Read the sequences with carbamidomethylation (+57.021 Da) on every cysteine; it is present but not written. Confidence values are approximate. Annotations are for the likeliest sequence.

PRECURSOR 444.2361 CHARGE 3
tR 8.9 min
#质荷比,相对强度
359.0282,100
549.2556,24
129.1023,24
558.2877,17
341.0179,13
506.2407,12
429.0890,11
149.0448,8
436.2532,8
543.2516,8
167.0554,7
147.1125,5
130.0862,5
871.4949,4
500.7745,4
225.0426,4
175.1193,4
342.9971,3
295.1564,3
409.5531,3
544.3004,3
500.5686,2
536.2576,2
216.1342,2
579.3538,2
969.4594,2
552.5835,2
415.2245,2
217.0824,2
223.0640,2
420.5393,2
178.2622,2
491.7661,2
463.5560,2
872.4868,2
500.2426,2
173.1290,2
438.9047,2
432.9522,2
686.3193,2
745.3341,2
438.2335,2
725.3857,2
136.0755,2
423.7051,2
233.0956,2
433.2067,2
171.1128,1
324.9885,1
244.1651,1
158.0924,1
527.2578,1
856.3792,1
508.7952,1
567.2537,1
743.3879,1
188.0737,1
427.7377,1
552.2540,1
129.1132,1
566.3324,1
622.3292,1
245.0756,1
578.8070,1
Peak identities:
147.1125  y1
871.4949  y7
436.2532  y7²⁺
500.7745  y8²⁺
558.2877  y9²⁺
622.3292  y10²⁺
415.2245  y10³⁺
216.1342  b2
536.2576  b9²⁺
129.1023  y1-H2O
130.0862  y1-NH3
427.7377  y7-NH3²⁺
491.7661  y8-H2O²⁺
438.2335  p-H2O³⁺
129.1132  imm. R
Best hit: SKDEPQRETLK, 0.99
Modified residues: none; Chemical formula: C55H95N17O21; Precursor mass error: -1.8 ppm; Matched intensity: 24%; Bond coverage: 6 of 10; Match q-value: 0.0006; Species: Mus musculus

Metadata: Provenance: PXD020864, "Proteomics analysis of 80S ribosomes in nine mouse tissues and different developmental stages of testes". Origin (species): Mus musculus. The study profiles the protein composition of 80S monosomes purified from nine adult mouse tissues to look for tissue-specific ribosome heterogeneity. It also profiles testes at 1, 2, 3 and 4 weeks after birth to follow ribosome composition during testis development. Conditions of this sample: material: brain; time: adult; extract: 80S ribosome (monosome) proteins. Proteins were digested with trypsin. Instrument: Orbitrap Fusion Lumos; fragmentation: HCD.